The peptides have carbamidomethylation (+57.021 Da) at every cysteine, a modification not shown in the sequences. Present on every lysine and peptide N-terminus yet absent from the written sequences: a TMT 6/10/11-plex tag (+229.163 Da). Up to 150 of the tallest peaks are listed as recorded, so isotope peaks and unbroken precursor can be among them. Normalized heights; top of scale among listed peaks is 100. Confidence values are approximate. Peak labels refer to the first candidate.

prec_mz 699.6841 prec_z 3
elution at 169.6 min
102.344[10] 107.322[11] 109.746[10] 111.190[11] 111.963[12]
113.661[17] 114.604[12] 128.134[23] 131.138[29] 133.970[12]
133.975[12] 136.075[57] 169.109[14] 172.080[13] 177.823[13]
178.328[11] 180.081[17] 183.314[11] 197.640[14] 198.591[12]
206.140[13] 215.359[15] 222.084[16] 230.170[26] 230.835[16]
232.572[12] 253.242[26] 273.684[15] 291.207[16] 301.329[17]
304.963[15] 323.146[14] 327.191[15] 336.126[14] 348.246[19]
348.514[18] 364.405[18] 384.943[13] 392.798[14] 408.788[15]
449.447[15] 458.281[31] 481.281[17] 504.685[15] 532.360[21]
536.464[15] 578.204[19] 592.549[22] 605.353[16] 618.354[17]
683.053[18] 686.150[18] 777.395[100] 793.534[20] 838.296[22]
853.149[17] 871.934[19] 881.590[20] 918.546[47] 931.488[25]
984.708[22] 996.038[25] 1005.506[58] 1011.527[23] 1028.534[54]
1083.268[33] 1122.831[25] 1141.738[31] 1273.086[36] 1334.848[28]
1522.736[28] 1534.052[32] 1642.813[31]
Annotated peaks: b2 +LD (458.281), b3 +F (605.353), b5 +GD (777.395), b7 +ID (1005.506), y9-CH4SO (931.488), y10-CH4SO (1028.534), whole tag (230.170), tag reporter (128.134), tag reporter (131.138)
Sequence: LDFGDIDPSGEM[Oxidation]IVSTR - fairly confident, 90%
Mods: oxidation on M12 | Elemental formula: C87[13C]4H146N21[15N]O32S | Calculated monoisotopic mass: 2096.0299 Da | Error: +0.3 ppm | Share of listed intensity explained: 23% | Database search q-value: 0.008 | Taxon: Mytilus galloprovincialis | Observed mass: 2096.030 Da | Order not shown by the fragments: L1-D2, G4-D5, I6-D7, P8-R17

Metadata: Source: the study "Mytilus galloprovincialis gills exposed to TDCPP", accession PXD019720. The sample was obtained from Mytilus galloprovincialis. Sample conditions: run type: fraction series; material: gills; mixed conditions: control, solvent control (acetone) and TDCPP 10 µg/L at 7 and 28 days; extract: high pH reversed-phase peptide fraction; fraction: fraction 4. The proteins were cleaved with trypsin. Acquisition instrument: LTQ Orbitrap Elite.